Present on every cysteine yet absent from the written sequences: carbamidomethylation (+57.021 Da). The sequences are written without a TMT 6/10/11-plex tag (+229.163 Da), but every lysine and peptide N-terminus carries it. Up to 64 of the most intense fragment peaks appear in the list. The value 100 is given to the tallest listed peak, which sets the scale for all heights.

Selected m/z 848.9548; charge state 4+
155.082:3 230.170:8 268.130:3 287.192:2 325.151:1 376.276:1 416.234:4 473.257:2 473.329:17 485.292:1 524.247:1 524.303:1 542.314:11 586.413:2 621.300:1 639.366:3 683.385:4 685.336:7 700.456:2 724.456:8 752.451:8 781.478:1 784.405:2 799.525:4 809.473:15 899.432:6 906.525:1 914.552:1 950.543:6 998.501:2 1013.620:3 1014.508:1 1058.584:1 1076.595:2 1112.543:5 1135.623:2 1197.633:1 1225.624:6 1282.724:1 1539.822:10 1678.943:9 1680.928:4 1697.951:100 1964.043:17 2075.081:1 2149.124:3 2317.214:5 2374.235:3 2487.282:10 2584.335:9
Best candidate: GPTGPIGPP[Oxidation]GPAGQP[Oxidation]GDKGEGGAPGLP[Oxidation]GIAGPR
ID confidence: 0.30
Competing matches: GPTGPIGPP[Oxidation]GPAGQP[Oxidation]GDKGEGGAPGLPGIAGP[Oxidation]R - 0.05; something else - 0.65
The site of the modification is ambiguous.
Measured neutral mass: 3391.790 Da
Annotation for the first candidate: 1964.043: y_19+ | 809.473: b_7+ | 542.314: b_4+ | 2487.282: y_25+ | 2584.335: y_26+ | 1678.943: y_16+ | 724.456: a_6+ | 752.451: b_6+ | 230.170: tag ion | 950.543: y_10+ | 2317.214: y_23+ | 683.385: y_7+ | 2149.124: y_21+ | 2374.235: y_24+ | 268.130: internal GPP[Oxidation] | 639.366: b_5+ | 1076.595: b_10+ | 287.192: b_1+ | 1135.623: y_13+ | 1058.584: b_10-H2O+ | 2075.081: y_20-NH3+ | 781.478: a_7+ | 485.292: b_3+ | 524.247: internal P[Oxidation]GPAGQ | 325.151: internal GPP[Oxidation]G | 524.303: b_4-H2O+ | 906.525: b_8+

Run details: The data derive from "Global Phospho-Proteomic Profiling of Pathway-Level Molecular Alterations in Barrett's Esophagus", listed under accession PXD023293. Species sampled: Homo sapiens. Recorded for this sample: material: esophageal biopsy; multiplexed: Barrett's esophagus, paired adjacent normal and non-Barrett's control biopsies. The proteins underwent trypsin digestion. Acquired on Q Exactive HF-X. The peak lists were processed by MaxQuant, which moves fragments of known charge to their 1+ m/z.